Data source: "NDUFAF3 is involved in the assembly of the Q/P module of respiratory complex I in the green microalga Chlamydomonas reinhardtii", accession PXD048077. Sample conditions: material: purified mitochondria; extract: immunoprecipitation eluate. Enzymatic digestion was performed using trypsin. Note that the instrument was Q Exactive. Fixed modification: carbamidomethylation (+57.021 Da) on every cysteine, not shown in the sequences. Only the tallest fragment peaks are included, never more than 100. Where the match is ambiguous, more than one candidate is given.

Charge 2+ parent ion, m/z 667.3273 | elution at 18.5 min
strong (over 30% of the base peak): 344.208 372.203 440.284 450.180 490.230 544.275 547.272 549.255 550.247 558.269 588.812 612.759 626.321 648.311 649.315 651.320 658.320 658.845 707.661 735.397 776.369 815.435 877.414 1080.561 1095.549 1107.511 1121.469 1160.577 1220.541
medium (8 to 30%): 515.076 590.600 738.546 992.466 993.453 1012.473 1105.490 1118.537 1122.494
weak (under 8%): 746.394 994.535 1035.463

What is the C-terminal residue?
Arginine (R)

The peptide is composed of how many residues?
A total of 11 residues.

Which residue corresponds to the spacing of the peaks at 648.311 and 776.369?
Delta = 128.058; match: glutamine (Q) (residue mass 128.059).

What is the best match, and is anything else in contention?
LVEDTQVVCDR - very strong, 99%

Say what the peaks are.
y3 at 450.18; y4 at 549.26; b5 at 558.27; y5 at 648.31; parent-H2O 2+ at 658.32; y6 at 776.37; y7 at 877.41; y8 at 992.47; y9 at 1121.47; y10 at 1220.54

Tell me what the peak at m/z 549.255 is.
You are looking at y4 at m/z 549.255, which corresponds to the last 4 residues (VCDR), charge 1+.

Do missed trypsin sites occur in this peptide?
No missed cleavages.

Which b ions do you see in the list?
b5.